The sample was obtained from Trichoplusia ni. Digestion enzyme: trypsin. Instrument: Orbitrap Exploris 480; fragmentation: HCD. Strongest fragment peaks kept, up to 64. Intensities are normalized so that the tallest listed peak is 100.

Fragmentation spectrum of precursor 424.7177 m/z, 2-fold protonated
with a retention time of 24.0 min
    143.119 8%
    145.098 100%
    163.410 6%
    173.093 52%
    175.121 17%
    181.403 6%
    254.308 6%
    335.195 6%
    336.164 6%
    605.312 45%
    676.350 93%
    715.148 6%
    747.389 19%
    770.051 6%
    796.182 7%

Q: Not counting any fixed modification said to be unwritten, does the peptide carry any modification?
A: Nope.

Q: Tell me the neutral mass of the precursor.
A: Using (m/z − 1.00728) × 2, the mass is 847.421 Da.

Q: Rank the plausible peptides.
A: TAAGLMER
How sure: almost certain, 98%
Could also be: none in contention

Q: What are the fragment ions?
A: 145.098 -> a2+ | 676.350 -> y6+ | 173.093 -> b2+ | 605.312 -> y5+ | 747.389 -> y7+ | 175.121 -> y1+

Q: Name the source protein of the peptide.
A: Spectrin beta chain, non-erythrocytic 1 isoform X1 (LOC113507246, A0A7E5WZP3), residues 3180 to 3187.

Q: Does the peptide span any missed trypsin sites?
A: Missed sites: 0.

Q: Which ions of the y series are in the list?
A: y1, y5, y6 and y7.

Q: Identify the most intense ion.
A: m/z 145.098 is assigned as a2+, that is, the first 2 residues (TA), charge 1+, minus CO.